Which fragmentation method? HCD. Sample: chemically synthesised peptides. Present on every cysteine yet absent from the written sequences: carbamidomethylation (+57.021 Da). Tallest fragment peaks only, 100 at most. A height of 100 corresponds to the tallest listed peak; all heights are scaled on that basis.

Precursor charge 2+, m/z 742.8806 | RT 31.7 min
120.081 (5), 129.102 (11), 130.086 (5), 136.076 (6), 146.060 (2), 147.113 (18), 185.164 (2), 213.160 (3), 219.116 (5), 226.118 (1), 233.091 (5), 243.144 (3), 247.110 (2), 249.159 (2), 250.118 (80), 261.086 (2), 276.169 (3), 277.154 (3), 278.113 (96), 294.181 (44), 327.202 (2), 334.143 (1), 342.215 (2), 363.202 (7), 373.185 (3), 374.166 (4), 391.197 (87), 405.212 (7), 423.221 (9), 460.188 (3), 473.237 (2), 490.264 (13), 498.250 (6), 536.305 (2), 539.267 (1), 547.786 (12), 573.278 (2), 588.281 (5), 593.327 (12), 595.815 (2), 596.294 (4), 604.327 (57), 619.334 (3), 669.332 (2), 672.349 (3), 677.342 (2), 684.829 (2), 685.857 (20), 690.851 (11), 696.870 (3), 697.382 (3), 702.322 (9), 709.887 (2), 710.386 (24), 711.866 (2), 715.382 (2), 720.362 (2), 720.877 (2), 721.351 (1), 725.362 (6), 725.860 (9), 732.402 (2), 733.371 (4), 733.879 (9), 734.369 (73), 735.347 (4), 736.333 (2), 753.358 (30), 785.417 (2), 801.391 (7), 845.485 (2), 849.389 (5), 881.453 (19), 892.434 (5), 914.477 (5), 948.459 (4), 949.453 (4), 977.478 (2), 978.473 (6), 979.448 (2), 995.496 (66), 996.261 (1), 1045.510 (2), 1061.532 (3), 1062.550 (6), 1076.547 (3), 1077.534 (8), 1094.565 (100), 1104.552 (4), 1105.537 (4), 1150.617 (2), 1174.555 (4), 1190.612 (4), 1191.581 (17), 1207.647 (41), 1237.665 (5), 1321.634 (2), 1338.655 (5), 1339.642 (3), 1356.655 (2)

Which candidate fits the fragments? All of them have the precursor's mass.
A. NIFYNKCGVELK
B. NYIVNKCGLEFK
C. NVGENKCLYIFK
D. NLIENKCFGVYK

B, i.e. NYIVNKCGLEFK. Per candidate, the matched b and y ions number 3 for A, 23 for B, 6 for C and 3 for D.

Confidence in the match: 99%
Assigned peaks:
imm. F	120.081
y1-H2O	129.102
y1-NH3	130.086
imm. Y	136.076
y1	147.113
internal-IV-CO	185.164
internal-IV	213.160
internal-NK	243.144
a2	250.118
b2-NH3	261.086
y2-H2O	276.169
y2-NH3	277.154
b2	278.113
y2	294.181
internal-IVN	327.202
internal-VNK	342.215
a3	363.202
b3-H2O	373.185
b3-NH3	374.166
b3	391.197
y3-H2O	405.212
y3	423.221
internal-CGLE	460.188
b4-NH3	473.237
b4	490.264
y8++	498.250
y4	536.305
y9-NH3++	539.267
y9++	547.786
y5	593.327
y10-NH3++	595.815
b10++	596.294
y10++	604.327
y11-NH3++	677.342
y11++	685.857
b6-NH3	715.382
b6	732.402
parent-H2O++	733.879
parent-NH3++	734.369
y6-H2O	735.347
y6-NH3	736.333
y6	753.358
y7	881.453
b7	892.434
b8	949.453
y8-H2O	977.478
y8-NH3	978.473
y8	995.496
b9-NH3	1045.510
y9-H2O	1076.547
y9-NH3	1077.534
y9	1094.565
b10-NH3	1174.555
y10-NH3	1190.612
b10	1191.581
y10	1207.647
b11-NH3	1321.634
b11	1338.655